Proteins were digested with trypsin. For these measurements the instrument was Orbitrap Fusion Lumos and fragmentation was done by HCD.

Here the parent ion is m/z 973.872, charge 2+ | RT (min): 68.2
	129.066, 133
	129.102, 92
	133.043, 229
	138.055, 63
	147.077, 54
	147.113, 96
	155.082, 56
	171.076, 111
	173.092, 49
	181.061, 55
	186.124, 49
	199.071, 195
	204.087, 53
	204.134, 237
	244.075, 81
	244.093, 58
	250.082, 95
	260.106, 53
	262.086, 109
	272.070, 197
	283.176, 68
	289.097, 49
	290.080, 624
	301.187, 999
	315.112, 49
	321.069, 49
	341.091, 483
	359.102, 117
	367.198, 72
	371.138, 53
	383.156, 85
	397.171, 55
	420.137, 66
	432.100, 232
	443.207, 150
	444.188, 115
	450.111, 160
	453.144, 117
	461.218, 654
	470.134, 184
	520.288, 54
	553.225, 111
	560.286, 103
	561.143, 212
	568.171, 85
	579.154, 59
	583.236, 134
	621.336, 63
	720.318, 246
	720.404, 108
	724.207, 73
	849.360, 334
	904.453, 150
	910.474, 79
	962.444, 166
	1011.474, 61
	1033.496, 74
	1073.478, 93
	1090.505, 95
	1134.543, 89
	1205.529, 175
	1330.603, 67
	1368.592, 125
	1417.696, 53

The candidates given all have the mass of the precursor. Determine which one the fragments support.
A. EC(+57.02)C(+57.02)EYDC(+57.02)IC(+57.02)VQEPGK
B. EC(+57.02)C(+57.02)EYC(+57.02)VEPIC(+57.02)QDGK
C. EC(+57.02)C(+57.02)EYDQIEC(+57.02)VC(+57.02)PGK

Chosen: C (EC(+57.02)C(+57.02)EYDQIEC(+57.02)VC(+57.02)PGK). Counting the matched b and y ions gives 9 for A, 7 for B and 14 for C.

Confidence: 99%
Marked peaks: y1 at 147.113 | y2 at 204.134 | y3 at 301.187 | y4 at 461.218 | y5 at 560.286 | y6 at 720.318 | y7 at 849.360 | y8 at 962.444 | y9 at 1090.505 | y10 at 1205.529 | y11 at 1368.592 | b2 at 290.080 | b3 at 450.111 | b4 at 579.154 | y1-H2O at 129.102 | y2-H2O at 186.124 | y3-H2O at 283.176 | y4-H2O at 443.207 | y4-NH3 at 444.188 | y9-NH3 at 1073.478 | b2-H2O at 272.070 | b3-H2O at 432.100 | b4-H2O at 561.143 | b5-H2O at 724.207 | a2 at 262.086 | int(PG) at 155.082 | int(DQ) at 244.093 | int(C(+57.02)V) at 260.106 | int(C(+57.02)PG) at 315.112 | int(C(+57.02)C(+57.02)) at 321.069 | int(C(+57.02)VC(+57.02)) at 420.137 | int(C(+57.02)EY) at 453.144 | int(C(+57.02)EYD) at 568.171 | imm(C(cam)) at 133.043